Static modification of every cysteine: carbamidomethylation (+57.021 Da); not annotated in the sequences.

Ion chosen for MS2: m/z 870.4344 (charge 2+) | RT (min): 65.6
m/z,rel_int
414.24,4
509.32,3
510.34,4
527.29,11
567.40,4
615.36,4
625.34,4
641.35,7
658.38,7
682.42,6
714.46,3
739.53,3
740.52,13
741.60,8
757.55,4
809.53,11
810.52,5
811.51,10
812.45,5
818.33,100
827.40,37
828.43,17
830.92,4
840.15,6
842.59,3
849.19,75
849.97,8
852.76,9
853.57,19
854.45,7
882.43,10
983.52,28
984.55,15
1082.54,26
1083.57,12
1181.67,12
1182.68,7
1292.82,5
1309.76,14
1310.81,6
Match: MAGK[Carbamyl]QVVTAEDYAVSK (prob. 0.50) or [Carbamyl]-MAGKQVVTAEDYAVSK (prob. 0.40)
Measured neutral mass: 1738.854 Da
Matched peaks, taking the likeliest candidate: {"983.52": "y(9)", "1082.54": "y(10)", "984.55": "y(9) iso1", "1309.76": "y(12)", "740.52": "b(7)-NH3", "1083.57": "y(10) iso1", "1181.67": "y(11)", "882.43": "y(8)", "811.51": "y(7)", "741.60": "b(7)-NH3 iso1", "641.35": "b(6)-NH3", "1182.68": "y(11) iso1", "658.38": "b(6)", "1310.81": "y(12) iso1", "682.42": "y(6)", "1292.82": "y(12)-NH3", "812.45": "y(7) iso1", "567.40": "y(5)", "414.24": "b(4)-NH3", "757.55": "b(7)", "739.53": "b(7)-H2O"}

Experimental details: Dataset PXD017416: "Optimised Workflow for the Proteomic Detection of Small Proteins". The sample was sourced from Bacillus subtilis subsp. subtilis str. 168. Sample details: strain: 168 trp+; material: cells; extract: Lys-C digest; method: LTQ Orbitrap Elite, CID. Fragmentation was carried out by CID. Fragment m/z values are accurate only to about 0.5.